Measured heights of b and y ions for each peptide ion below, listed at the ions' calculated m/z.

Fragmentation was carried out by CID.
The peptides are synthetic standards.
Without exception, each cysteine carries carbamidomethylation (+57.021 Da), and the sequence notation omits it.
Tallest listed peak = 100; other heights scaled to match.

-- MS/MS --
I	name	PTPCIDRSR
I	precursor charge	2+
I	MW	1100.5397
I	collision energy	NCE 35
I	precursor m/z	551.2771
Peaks
(175.119, 2) [y(1)+]
(199.108, 2) [b(2)+]
(262.151, 8) [y(2)+]
(418.252, 47) [y(3)+]
(452.227, 100) [y(7)++]
(456.191, 2) [b(4)+]
(502.751, 8) [y(8)++]
(533.279, 22) [y(4)+]
(646.363, 4) [y(5)+]
(684.302, 24) [b(6)+]
(840.403, 4) [b(7)+]
(903.447, 6) [y(7)+]
(927.435, 6) [b(8)+]

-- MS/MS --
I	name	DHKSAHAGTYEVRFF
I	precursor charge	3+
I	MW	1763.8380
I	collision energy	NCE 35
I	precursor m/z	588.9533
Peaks
(235.132, 6) [y(3)++]
(253.093, 35) [b(2)+]
(313.155, 6) [y(2)+]
(338.662, 10) [b(6)++]
(374.180, 16) [b(7)++]
(381.188, 3) [b(3)+]
(402.691, 10) [b(8)++]
(430.719, 6) [y(6)++]
(453.215, 13) [b(9)++]
(468.220, 6) [b(4)+]
(469.256, 10) [y(3)+]
(534.747, 29) [b(10)++]
(539.257, 10) [b(5)+]
(545.272, 100) [y(9)++]
(568.324, 52) [y(4)+]
(599.268, 6) [b(11)++]
(613.801, 10) [y(10)++]
(648.802, 6) [b(12)++]
(649.320, 10) [y(11)++]
(676.316, 19) [b(6)+]
(692.836, 45) [y(12)++]
(697.367, 39) [y(5)+]
(726.853, 3) [b(13)++]
(756.883, 100) [y(13)++]
(800.387, 26) [b(14)++]
(860.430, 29) [y(6)+]
(961.478, 10) [y(7)+]
(1018.499, 26) [y(8)+]
(1089.536, 13) [y(9)+]

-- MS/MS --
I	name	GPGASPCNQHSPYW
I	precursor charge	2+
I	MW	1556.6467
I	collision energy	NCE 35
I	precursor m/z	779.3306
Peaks
(283.140, 6) [b(4)+]
(368.160, 12) [y(2)+]
(370.172, 14) [b(5)+]
(465.213, 38) [y(3)+]
(466.206, 6) [y(7)++]
(467.225, 3) [b(6)+]
(547.228, 3) [b(11)++]
(552.245, 20) [y(4)+]
(594.748, 12) [y(9)++]
(595.754, 3) [b(12)++]
(627.255, 4) [b(7)+]
(638.264, 12) [y(10)++]
(673.783, 2) [y(11)++]
(677.286, 71) [b(13)++]
(689.304, 13) [y(5)+]
(702.294, 5) [y(12)++]
(741.298, 4) [b(8)+]
(750.820, 7) [y(13)++]
(817.363, 3) [y(6)+]
(869.357, 4) [b(9)+]
(931.406, 8) [y(7)+]
(1006.416, 40) [b(10)+]
(1091.436, 4) [y(8)+]
(1093.448, 100) [b(11)+]
(1188.489, 87) [y(9)+]
(1190.501, 4) [b(12)+]
(1275.521, 27) [y(10)+]
(1346.558, 1) [y(11)+]
(1353.564, 1) [b(13)+]
(1403.580, 4) [y(12)+]

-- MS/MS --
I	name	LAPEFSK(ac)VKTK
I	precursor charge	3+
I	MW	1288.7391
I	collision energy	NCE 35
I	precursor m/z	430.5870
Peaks
(185.128, 9) [b(2)+]
(553.316, 100) [y(9)++]
(588.835, 2) [y(10)++]

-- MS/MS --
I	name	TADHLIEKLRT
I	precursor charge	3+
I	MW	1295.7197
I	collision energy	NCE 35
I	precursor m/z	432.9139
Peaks
(173.092, 6) [b(2)+]
(259.176, 2) [y(4)++]
(276.167, 1) [y(2)+]
(288.119, 2) [b(3)+]
(380.240, 2) [y(6)++]
(389.251, 8) [y(3)+]
(390.698, 3) [b(7)++]
(425.178, 2) [b(4)+]
(505.311, 24) [y(8)++]
(517.346, 4) [y(4)+]
(538.262, 2) [b(5)+]
(562.825, 100) [y(9)++]
(589.338, 5) [b(10)++]
(598.343, 13) [y(10)++]
(646.388, 5) [y(5)+]
(651.346, 2) [b(6)+]
(759.472, 2) [y(6)+]
(780.389, 2) [b(7)+]

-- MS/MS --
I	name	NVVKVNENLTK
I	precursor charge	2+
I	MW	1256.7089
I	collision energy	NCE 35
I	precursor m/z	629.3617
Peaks
(248.160, 8) [y(2)+]
(270.679, 1) [b(5)++]
(361.245, 4) [y(3)+]
(441.282, 53) [b(4)+]
(473.272, 7) [y(8)++]
(475.287, 12) [y(4)+]
(540.350, 22) [b(5)+]
(556.309, 1) [b(10)++]
(572.340, 29) [y(10)++]
(604.330, 10) [y(5)+]
(654.393, 3) [b(6)+]
(718.373, 63) [y(6)+]
(783.436, 6) [b(7)+]
(817.441, 100) [y(7)+]
(897.479, 2) [b(8)+]
(1010.563, 9) [b(9)+]
(1111.611, 7) [b(10)+]

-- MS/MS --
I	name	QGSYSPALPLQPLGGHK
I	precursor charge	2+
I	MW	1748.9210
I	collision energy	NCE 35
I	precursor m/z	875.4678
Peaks
(398.215, 2) [y(4)+]
(523.215, 2) [b(5)+]
(530.319, 1) [y(10)++]
(608.352, 22) [y(6)+]
(614.364, 8) [y(12)++]
(620.267, 2) [b(6)+]
(657.880, 6) [y(13)++]
(691.305, 2) [b(7)+]
(736.410, 3) [y(7)+]
(739.412, 2) [y(14)++]
(782.928, 4) [y(15)++]
(802.415, 4) [b(16)++]
(804.389, 11) [b(8)+]
(811.438, 5) [y(16)++]
(849.494, 3) [y(8)+]
(946.547, 100) [y(9)+]
(1014.525, 1) [b(10)+]
(1059.631, 10) [y(10)+]
(1130.668, 2) [y(11)+]
(1142.584, 6) [b(11)+]
(1227.721, 31) [y(12)+]
(1314.753, 6) [y(13)+]

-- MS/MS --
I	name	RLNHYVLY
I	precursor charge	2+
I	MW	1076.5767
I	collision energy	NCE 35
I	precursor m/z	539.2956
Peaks
(182.081, 8) [y(1)+]
(295.165, 20) [y(2)+]
(342.682, 24) [b(5)++]
(384.235, 1) [b(3)+]
(392.217, 82) [b(6)++]
(394.234, 1) [y(3)+]
(448.759, 100) [b(7)++]
(521.294, 29) [b(4)+]
(557.297, 1) [y(4)+]
(684.358, 9) [b(5)+]
(783.426, 40) [b(6)+]
(896.510, 6) [b(7)+]

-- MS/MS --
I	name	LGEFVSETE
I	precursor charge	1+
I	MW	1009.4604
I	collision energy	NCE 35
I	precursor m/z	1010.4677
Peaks
(300.155, 5) [b(3)+]
(378.151, 1) [y(3)+]
(447.224, 25) [b(4)+]
(465.183, 8) [y(4)+]
(546.292, 69) [b(5)+]
(564.251, 22) [y(5)+]
(633.324, 19) [b(6)+]
(711.320, 25) [y(6)+]
(762.367, 100) [b(7)+]
(840.362, 10) [y(7)+]
(863.415, 100) [b(8)+]
(897.384, 4) [y(8)+]

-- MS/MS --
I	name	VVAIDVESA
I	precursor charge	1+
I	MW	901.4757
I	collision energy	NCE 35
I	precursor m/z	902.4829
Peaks
(270.181, 2) [b(3)+]
(383.265, 5) [b(4)+]
(498.292, 28) [b(5)+]
(520.225, 7) [y(5)+]
(597.361, 58) [b(6)+]
(633.309, 13) [y(6)+]
(704.346, 19) [y(7)+]
(726.403, 100) [b(7)+]
(803.415, 2) [y(8)+]
(813.435, 67) [b(8)+]

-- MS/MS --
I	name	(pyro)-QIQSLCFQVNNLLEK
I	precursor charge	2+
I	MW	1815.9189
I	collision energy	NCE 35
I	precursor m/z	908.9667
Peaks
(276.155, 8) [y(2)+]
(353.182, 15) [b(3)+]
(389.239, 20) [y(3)+]
(440.214, 15) [b(4)+]
(502.324, 13) [y(4)+]
(552.806, 2) [y(9)++]
(553.298, 37) [b(5)+]
(616.366, 23) [y(5)+]
(632.821, 2) [y(10)++]
(689.363, 3) [y(11)++]
(713.329, 25) [b(6)+]
(730.409, 100) [y(6)+]
(732.879, 16) [y(12)++]
(796.909, 31) [y(13)++]
(829.478, 50) [y(7)+]
(853.451, 2) [y(14)++]
(860.397, 14) [b(7)+]
(957.536, 48) [y(8)+]
(988.456, 8) [b(8)+]
(1087.524, 79) [b(9)+]
(1104.605, 55) [y(9)+]
(1201.567, 3) [b(10)+]
(1264.635, 85) [y(10)+]
(1315.610, 9) [b(11)+]
(1377.719, 5) [y(11)+]
(1428.694, 29) [b(12)+]
(1464.752, 5) [y(12)+]
(1541.778, 14) [b(13)+]
(1670.821, 7) [b(14)+]

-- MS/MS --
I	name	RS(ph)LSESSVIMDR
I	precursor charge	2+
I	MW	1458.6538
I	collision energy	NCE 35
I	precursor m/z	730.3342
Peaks
(290.146, 27) [y(2)+]
(324.107, 41) [b(2)+]
(360.689, 7) [y(6)++]
(370.652, 16) [b(6)++]
(404.205, 18) [y(7)++]
(414.168, 15) [b(7)++]
(421.186, 73) [y(3)+]
(437.191, 28) [b(3)+]
(463.703, 4) [b(8)++]
(468.726, 33) [y(8)++]
(512.242, 10) [y(9)++]
(520.245, 14) [b(9)++]
(524.223, 46) [b(4)+]
(534.270, 93) [y(4)+]
(568.784, 8) [y(10)++]
(585.765, 47) [b(10)++]
(633.339, 49) [y(5)+]
(643.278, 12) [b(11)++]
(652.284, 25) [y(11)++]
(653.265, 62) [b(5)+]
(720.371, 27) [y(6)+]
(740.297, 4) [b(6)+]
(807.403, 100) [y(7)+]
(827.329, 19) [b(7)+]
(926.398, 23) [b(8)+]
(936.445, 70) [y(8)+]
(1023.478, 73) [y(9)+]
(1039.482, 77) [b(9)+]
(1136.562, 81) [y(10)+]
(1170.522, 31) [b(10)+]
(1285.549, 44) [b(11)+]
(1303.560, 23) [y(11)+]